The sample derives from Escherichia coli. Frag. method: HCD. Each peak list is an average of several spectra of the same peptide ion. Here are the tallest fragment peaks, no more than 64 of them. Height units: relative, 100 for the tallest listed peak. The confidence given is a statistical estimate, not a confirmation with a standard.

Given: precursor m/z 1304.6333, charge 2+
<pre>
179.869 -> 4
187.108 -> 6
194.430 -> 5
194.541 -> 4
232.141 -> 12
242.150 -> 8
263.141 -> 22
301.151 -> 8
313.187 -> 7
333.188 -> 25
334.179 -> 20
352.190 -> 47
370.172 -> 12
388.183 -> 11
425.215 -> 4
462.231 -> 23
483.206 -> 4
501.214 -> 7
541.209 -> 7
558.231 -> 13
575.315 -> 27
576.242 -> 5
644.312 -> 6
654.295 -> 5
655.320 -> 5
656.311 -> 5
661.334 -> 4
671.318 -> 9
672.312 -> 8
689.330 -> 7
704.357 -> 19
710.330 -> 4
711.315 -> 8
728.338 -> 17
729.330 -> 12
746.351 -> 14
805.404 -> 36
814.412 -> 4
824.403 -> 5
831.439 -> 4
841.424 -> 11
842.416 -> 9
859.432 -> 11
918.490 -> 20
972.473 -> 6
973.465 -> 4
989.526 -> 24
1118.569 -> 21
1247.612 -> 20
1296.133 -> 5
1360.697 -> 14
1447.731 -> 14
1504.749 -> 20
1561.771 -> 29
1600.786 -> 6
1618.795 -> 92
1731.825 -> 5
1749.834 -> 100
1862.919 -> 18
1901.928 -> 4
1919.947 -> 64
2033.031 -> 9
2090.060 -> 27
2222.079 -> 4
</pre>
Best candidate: SVNSMGLGIMGGGSLEEALTELETGR
P(correct): 0.99
Monoisotopic mass: 2607.2520 Da
Intensity explained: 81%
Cleavages seen: 23 of 25
Protein match: NADH-quinone oxidoreductase subunit G (nuoG, P33602)
Taxon: Escherichia coli
Peaks accounted for: 187.108 -> b2, 232.141 -> y2, 301.151 -> b3, 333.188 -> y3, 370.172 -> b4-H2O, 388.183 -> b4, 462.231 -> y4, 501.214 -> b5-H2O, 558.231 -> b6-H2O, 575.315 -> y5, 576.242 -> b6, 661.334 -> a7, 671.318 -> b7-H2O, 672.312 -> b7-H2O isotope, 689.330 -> b7, 704.357 -> y6, 728.338 -> b8-H2O, 729.330 -> b8-NH3, 746.351 -> b8, 805.404 -> y7, 831.439 -> a9, 841.424 -> b9-H2O, 842.416 -> b9-H2O isotope, 859.432 -> b9, 918.490 -> y8, 972.473 -> b10-H2O, 973.465 -> b10-H2O isotope, 989.526 -> y9, 1118.569 -> y10, 1247.612 -> y11, 1360.697 -> y12, 1447.731 -> y13, 1504.749 -> y14, 1561.771 -> y15, 1600.786 -> y16-H2O, 1618.795 -> y16, 1731.825 -> y17-H2O, 1749.834 -> y17, 1862.919 -> y18, 1901.928 -> y19-H2O, 1919.947 -> y19, 2033.031 -> y20, 2090.060 -> y21